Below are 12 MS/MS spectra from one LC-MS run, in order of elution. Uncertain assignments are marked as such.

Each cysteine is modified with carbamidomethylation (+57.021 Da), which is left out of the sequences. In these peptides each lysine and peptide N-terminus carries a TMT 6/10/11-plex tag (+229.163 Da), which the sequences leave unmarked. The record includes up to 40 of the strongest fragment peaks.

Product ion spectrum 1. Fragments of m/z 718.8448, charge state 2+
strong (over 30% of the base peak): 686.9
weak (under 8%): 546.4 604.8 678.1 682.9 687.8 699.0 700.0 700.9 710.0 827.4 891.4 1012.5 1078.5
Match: MGQPGSGSM[+15.9949]PSR
Estimated probability: 0.90
Other possibilities: none close
Mass error: -0.0 ppm
Fragment ions: 546.4 (b3) | 710.0 (parent-18^2+) | 1078.5 (b9)

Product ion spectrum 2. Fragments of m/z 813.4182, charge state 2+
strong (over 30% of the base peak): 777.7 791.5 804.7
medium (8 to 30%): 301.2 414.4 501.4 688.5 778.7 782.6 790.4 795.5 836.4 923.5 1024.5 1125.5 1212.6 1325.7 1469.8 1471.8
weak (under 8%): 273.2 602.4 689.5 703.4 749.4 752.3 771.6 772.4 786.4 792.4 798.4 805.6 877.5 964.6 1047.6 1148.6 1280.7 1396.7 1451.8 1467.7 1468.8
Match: ALSTTSSSTTNGNR
Estimated probability: 0.99
Other possibilities: none close
Mass error: -0.1 ppm
Fragment ions: 804.7 (parent-18^2+) | 1212.6 (y12) | 1325.7 (y13) | 1024.5 (y10) | 1125.5 (y11) | 923.5 (y9) | 414.4 (b2) | 501.4 (b3) | 836.4 (y8) | 301.2 (b1) | 790.4 (b6) | 749.4 (y7) | 1451.8 (b13) | 1047.6 (b9-18) | 602.4 (b4) | 703.4 (b5) | 964.6 (b8) | 1280.7 (b11) | 877.5 (b7) | 772.4 (b6-18) | 273.2 (a1) | 1148.6 (b10-18)

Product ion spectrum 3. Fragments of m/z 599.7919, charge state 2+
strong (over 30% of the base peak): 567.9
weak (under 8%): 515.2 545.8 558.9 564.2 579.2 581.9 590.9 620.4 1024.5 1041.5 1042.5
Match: SM[+15.9949]DNMTVR
Estimated probability: 0.90
Other possibilities: none close
Mass error: +0.6 ppm
Fragment ions: 620.4 (y5) | 579.2 (b3) | 590.9 (parent-18^2+) | 1024.5 (b7)

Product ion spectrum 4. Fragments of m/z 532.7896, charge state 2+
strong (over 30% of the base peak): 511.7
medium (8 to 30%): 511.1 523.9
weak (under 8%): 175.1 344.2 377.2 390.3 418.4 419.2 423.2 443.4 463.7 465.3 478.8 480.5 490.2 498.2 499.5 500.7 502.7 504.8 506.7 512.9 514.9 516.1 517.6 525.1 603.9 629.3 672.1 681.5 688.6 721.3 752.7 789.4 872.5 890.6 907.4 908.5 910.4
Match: NVGMGTTR
Estimated probability: 0.90
Other possibilities: none close
Mass error: -0.1 ppm
Fragment ions: 523.9 (parent-18^2+)

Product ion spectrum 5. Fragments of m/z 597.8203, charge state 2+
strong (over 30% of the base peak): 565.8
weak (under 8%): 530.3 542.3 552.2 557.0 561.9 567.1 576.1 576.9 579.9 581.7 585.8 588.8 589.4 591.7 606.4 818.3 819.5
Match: M[+15.9949]NDTVTIR
Estimated probability: 0.90
Other possibilities: none close
Mass error: -1.4 ppm
Fragment ions: 588.8 (parent-18^2+) | 818.3 (y7) | 606.4 (b3) | 819.5 (y7 M+1)

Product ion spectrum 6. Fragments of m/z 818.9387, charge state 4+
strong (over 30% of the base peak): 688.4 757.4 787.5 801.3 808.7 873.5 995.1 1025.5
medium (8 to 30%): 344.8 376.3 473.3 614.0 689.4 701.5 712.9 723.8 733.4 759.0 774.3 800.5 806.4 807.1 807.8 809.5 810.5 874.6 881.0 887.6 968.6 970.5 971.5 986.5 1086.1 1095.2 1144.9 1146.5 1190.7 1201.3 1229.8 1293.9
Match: IRAEAMQEASEAVPSGMLSVLGQPQSK
Estimated probability: 0.90
Other possibilities: none close
Mass error: -1.6 ppm
Fragment ions: 808.7 (b13^2+) | 688.4 (y4) | 873.5 (y6) | 689.4 (y4 M+1) | 759.0 (b12^2+) | 376.3 (y1) | 874.6 (y6 M+1) | 968.6 (y7-18) | 986.5 (y7) | 344.8 (y4^2+)

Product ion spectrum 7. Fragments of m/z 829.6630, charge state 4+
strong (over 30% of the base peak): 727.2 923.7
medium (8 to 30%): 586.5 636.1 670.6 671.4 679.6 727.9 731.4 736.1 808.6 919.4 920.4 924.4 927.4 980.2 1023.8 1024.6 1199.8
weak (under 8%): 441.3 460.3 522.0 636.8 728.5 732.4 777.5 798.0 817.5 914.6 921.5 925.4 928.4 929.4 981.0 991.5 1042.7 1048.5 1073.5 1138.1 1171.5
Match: AEVMAPDVEVSLPSVETDVQAPGSM[+15.9949]LDGAR
Estimated probability: 0.60
Other possibilities: none of these (confidence 0.40)
Fragment ions: 923.7 (y18^2+) | 1023.8 (y20^2+) | 919.4 (y9) | 586.5 (b9^2+) | 731.4 (b5) | 636.1 (b10^2+) | 920.4 (y9 M+1) | 679.6 (b11^2+) | 980.2 (y19^2+) | 736.1 (b12^2+) | 732.4 (b5 M+1) | 460.3 (y9^2+) | 1042.7 (b8) | 914.6 (y18-18^2+) | 1171.5 (b9)

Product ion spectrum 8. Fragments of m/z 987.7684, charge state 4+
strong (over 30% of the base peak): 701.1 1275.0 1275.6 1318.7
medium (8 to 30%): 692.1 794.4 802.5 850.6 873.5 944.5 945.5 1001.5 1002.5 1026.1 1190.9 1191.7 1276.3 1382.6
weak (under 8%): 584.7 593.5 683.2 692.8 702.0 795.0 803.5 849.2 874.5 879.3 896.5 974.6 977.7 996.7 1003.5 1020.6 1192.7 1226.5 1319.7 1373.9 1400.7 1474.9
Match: GSFPLAAAGPSQSPAPPLPEEDRMDLNPSFLGIALR
Estimated probability: 0.90
Other possibilities: none close
Mass error: -0.2 ppm
Fragment ions: 1275.0 (y23^2+) | 701.1 (b13^2+) | 1001.5 (b9) | 794.4 (y21^3+) | 944.5 (b8) | 850.6 (y23^3+ or y15-18^2+) | 1190.9 (y21^2+) | 1002.5 (b9 M+1) | 945.5 (b8 M+1) | 692.1 (y18^3+ or b13-18^2+) | 873.5 (b7) | 1382.6 (y25^2+ or b13-18) | 1026.1 (y29^3+) | 802.5 (b6) | 879.3 (y24^3+) | 874.5 (b7 M+1) | 1400.7 (b13) | 1226.5 (y22^2+) | 803.5 (b6 M+1)

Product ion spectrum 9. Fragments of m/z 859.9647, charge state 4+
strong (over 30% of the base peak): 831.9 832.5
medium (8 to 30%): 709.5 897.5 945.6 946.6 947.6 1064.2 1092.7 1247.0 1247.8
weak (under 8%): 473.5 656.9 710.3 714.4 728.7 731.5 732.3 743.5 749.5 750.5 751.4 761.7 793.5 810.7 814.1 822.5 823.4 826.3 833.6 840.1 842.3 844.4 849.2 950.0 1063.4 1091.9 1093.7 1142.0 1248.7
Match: ASFITPVPGGVGPMTVAM[+15.9949]LMQSTVESAKR
Estimated probability: 0.25
Other possibilities: ASFITPVPGGVGPMTVAMLM[+15.9949]QSTVESAKR (confidence 0.25); ASFITPVPGGVGPM[+15.9949]TVAMLMQSTVESAKR (confidence 0.10); none of these (confidence 0.40)
Same sequence; the site is what is uncertain.
Fragment ions, taking the likeliest candidate: 831.9 (y22^3+) | 945.6 (b7) | 897.5 (b17-18^2+) | 1247.0 (y22^2+) | 709.5 (y17^3+) | 749.5 (b5) | 731.5 (b5-18)

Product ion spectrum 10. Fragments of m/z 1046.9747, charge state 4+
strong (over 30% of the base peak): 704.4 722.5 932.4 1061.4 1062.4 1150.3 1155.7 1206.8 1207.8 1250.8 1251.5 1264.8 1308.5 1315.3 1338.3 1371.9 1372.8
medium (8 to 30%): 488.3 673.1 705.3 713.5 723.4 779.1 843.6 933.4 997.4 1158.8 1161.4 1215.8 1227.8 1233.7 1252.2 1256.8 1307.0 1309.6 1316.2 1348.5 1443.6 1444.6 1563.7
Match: DNGPDGM[+15.9949]EPEGVIESNWNEIVDSFDDM[+15.9949]NLSESLLR
Estimated probability: 0.90
Other possibilities: none close
Mass error: +0.5 ppm
Fragment ions: 1061.4 (b8) | 1371.9 (y23^2+) | 1250.8 (y21^2+) | 722.5 (b12^2+) | 1315.3 (y22^2+) | 1062.4 (b8 M+1) | 1150.3 (y19^2+) | 704.4 (y6) | 932.4 (b7) | 1308.5 (y11) | 1264.8 (b21^2+) | 1444.6 (b12 M+1) | 488.3 (y4) | 1158.8 (b19^2+) | 673.1 (b11^2+) | 1443.6 (b12) | 1309.6 (y11 M+1) | 705.3 (y6 M+1) | 779.1 (b13^2+) | 843.6 (b14^2+) | 933.4 (b7 M+1)

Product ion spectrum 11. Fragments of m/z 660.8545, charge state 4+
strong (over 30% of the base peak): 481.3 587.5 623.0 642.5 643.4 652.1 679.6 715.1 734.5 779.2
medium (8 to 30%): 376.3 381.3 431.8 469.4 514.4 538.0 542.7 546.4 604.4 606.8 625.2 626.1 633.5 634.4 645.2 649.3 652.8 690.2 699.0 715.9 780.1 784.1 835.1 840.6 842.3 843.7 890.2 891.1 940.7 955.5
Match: M[+15.9949]MCSSLEQALAVLVTTFHK
Estimated probability: 0.60
Other possibilities: MM[+15.9949]CSSLEQALAVLVTTFHK (confidence 0.35)
Same sequence; the site is what is uncertain.
Fragment ions, taking the likeliest candidate: 642.5 (b9^2+) | 679.6 (y10^2+) | 623.0 (y9^2+) | 587.5 (y8^2+) | 715.1 (y11^2+) | 734.5 (b11^2+) | 481.3 (y6^2+) | 779.2 (y12^2+) | 843.7 (y13^2+) | 840.6 (b13^2+) | 699.0 (b10^2+) | 940.7 (b15^2+) | 784.1 (b12^2+) | 381.3 (y4^2+) | 538.0 (y7^2+) | 890.2 (b14^2+) | 376.3 (y1) | 633.5 (b9-18^2+) | 431.8 (y5^2+) | 842.3 (b5) | 955.5 (b6)

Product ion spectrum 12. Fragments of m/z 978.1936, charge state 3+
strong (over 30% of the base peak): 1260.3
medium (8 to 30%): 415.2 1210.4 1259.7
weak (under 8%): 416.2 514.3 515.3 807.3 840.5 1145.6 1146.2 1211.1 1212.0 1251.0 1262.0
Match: GPVVPAFALWDGELLTHSGLEVPEGL
Estimated probability: 0.60
Other possibilities: none of these (confidence 0.40)
Fragment ions: 1210.4 (b21^2+) | 1259.7 (b22^2+) | 415.2 (y4) | 514.3 (y5) | 416.2 (y4 M+1) | 1145.6 (b20^2+) | 515.3 (y5 M+1)

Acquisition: The sample derives from Homo sapiens. Recorded for this sample: fraction: 17. Proteins were proteolysed with trypsin. Spectra were acquired by CID fragmentation; the instrument was Orbitrap Fusion Lumos. Low-resolution MS/MS; allow 0.5 m/z on fragment masses.